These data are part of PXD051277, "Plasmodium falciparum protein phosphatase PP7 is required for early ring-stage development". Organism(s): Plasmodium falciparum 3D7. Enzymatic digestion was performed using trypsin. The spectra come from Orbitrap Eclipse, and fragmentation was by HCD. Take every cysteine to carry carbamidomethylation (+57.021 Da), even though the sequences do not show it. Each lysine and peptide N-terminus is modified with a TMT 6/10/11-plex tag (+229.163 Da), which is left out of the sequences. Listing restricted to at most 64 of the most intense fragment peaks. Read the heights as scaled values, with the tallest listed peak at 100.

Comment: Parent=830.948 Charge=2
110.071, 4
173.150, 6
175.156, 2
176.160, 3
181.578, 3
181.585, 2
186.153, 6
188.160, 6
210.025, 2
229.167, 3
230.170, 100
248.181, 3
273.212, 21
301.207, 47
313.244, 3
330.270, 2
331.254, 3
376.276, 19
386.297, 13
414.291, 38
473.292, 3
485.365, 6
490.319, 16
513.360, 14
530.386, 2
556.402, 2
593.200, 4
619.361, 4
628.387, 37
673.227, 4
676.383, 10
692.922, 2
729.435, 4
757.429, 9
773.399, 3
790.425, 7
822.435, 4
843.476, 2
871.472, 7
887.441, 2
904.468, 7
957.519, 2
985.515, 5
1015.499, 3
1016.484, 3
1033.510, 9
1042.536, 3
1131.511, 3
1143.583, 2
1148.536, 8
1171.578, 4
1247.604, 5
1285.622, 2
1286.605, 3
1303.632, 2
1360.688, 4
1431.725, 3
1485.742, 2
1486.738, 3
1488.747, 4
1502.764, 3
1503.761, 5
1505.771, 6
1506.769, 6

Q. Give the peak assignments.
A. 376.276 = y1 +K | 490.319 = y2 +N | 619.361 = y3 +E | 676.383 = y4 +G | 790.425 = y5 +N | 904.468 = y6 +N | 1033.510 = y7 +E | 1148.536 = y8 +D | 1247.604 = y9 +V | 1360.688 = y10 +L | 301.207 = b1 +A | 414.291 = b2 +L | 513.360 = b3 +V | 628.387 = b4 +D | 757.429 = b5 +E | 871.472 = b6 +N | 985.515 = b7 +N | 1042.536 = b8 +G | 1171.578 = b9 +E | 1285.622 = b10 +N | 473.292 = y2-NH3 | 773.399 = y5-NH3 | 887.441 = y6-NH3 | 1015.499 = y7-H2O | 1016.484 = y7-NH3 | 1131.511 = y8-NH3 | 273.212 = a1 | 386.297 = a2 | 485.365 = a3 | 729.435 = a5 | 843.476 = a6 | 957.519 = a7 | 1143.583 = a9 | 822.435 = precursor-NH3 2+ | 230.170 = cleaved tag

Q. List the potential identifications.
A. ALVDENNGENK
Posterior probability: 99%

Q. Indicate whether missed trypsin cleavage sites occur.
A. None present.

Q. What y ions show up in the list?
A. y1, y2, y3, y4, y5, y6, y7, y8, y9 and y10.